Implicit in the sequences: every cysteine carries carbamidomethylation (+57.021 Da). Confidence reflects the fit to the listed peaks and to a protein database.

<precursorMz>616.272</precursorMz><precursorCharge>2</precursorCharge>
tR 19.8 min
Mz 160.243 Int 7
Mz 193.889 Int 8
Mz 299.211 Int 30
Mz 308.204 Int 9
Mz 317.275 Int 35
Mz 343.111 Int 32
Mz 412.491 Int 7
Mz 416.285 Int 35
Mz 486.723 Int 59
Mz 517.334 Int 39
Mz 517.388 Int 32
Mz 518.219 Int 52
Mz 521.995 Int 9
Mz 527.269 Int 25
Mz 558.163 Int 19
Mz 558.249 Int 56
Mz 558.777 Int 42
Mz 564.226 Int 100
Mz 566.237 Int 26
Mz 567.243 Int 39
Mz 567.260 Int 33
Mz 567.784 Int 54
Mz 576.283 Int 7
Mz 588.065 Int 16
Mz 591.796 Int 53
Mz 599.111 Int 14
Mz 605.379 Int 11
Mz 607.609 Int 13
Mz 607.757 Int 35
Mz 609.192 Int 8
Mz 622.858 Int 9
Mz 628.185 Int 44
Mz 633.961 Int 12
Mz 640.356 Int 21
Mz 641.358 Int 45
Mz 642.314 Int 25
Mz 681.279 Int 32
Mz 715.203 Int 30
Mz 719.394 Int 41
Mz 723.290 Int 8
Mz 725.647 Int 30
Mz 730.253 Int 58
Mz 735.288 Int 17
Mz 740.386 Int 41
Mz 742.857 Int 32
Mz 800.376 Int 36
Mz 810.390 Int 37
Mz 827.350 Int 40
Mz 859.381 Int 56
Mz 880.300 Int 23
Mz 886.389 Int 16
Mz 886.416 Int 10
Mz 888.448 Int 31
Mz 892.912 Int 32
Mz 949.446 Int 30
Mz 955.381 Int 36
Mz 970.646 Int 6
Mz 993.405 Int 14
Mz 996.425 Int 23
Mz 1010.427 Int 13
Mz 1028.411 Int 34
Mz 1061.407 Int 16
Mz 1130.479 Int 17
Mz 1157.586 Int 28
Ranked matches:
- GKCS(ph)DSSLLGK: 0.85
Formula: C46H83N14O21PS
Monoisotopic mass: 1230.5316 Da
Explained intensity: 13%
Cleavages seen: 5 of 10
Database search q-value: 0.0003
Protein's organism: Homo sapiens
Order taken from the database: G1-C3, S7-L9, G10-K11
Peak labels: 517.334 y5, 607.757 parent-NH3++, 628.185 b5, 715.203 b6, 719.394 y7, 886.389 y8, 1028.411 b9

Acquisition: The sample was sourced from Homo sapiens. The proteins were cleaved with trypsin.